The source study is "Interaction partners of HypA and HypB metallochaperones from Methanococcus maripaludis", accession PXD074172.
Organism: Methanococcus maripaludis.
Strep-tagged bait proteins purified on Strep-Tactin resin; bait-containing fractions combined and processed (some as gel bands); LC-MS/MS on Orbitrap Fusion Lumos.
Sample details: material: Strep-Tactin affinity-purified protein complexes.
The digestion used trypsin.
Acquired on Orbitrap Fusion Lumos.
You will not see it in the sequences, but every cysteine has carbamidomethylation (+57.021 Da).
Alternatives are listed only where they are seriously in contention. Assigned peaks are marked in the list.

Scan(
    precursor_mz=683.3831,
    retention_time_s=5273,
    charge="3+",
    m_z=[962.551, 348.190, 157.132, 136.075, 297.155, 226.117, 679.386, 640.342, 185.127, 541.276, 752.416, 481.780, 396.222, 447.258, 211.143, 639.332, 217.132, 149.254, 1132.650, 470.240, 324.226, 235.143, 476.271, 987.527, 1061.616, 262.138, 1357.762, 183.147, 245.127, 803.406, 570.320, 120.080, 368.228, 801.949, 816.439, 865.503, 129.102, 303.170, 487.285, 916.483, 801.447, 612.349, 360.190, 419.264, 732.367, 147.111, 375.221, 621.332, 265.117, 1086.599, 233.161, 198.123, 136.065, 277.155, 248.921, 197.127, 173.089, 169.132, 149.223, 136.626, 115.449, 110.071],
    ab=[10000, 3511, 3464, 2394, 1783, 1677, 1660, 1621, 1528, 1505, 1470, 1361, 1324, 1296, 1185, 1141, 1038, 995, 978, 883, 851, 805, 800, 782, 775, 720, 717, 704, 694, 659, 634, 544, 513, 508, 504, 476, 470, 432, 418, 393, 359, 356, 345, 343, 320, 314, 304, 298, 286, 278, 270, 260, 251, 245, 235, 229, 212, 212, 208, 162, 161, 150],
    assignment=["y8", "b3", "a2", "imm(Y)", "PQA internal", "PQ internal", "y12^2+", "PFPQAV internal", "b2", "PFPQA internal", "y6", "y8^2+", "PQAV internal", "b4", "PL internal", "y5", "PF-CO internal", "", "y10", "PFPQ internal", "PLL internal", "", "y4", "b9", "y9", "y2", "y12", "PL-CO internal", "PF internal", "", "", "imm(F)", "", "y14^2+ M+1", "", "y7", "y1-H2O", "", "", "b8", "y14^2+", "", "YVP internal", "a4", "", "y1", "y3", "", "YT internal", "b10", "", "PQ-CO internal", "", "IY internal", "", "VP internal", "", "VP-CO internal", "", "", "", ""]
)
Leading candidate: AIYVPFPQAVPLLYTIDK, 99%
Modifications: none; Molecular formula: C101H154N20O25; Explained intensity: 87%; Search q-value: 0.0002; From protein: H(2)/formate:CoB-CoM heterodisulfide,ferredoxin reductase subunit A (hdrA, Q6LWL2); Species: Methanococcus maripaludis